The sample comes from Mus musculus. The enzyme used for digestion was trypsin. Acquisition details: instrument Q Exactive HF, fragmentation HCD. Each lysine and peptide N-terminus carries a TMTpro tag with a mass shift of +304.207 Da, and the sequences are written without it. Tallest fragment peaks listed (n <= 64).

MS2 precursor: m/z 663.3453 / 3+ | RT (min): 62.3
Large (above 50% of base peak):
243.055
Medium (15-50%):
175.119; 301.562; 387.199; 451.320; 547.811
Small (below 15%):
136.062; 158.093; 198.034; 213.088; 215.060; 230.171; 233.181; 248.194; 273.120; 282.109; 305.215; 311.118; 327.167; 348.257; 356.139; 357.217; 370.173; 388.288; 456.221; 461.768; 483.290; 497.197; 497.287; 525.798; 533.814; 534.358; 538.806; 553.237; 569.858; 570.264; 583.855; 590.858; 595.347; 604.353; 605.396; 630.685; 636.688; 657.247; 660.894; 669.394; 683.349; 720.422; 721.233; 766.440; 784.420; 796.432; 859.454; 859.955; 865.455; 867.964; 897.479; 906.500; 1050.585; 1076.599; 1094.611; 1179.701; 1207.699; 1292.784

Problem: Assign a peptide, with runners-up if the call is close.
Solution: RLSSSSATLLNS(+79.97)PDR
Chance of being right: 0.99
Close rivals: none in contention

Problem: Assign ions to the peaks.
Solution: 175.119 y1, 387.199 y3, 547.811 b8^2, 570.264 y5-H3PO4, 630.685 precursor-H3PO4^3, 683.349 y6-H3PO4, 604.353 b9^2, 538.806 b8-H2O^2, 305.215 tag ion, 370.173 y3-NH3, 796.432 y7-H3PO4, 595.347 b9-H2O^2, 456.221 y4-H3PO4, 497.287 b7^2, 158.093 y1-NH3, 1094.611 b8, 897.479 y8-H3PO4, 1179.701 a9, 660.894 b10^2, 461.768 b6^2, 273.120 y2-NH3, 1207.699 b9, 1076.599 b8-H2O

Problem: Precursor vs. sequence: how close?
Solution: The deviation from the calculated m/z of 663.3426 is +4.0 ppm.

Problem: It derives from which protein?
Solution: Ensconsin (Map7, O88735), residues 198 to 212.

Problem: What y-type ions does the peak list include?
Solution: y1 and y3.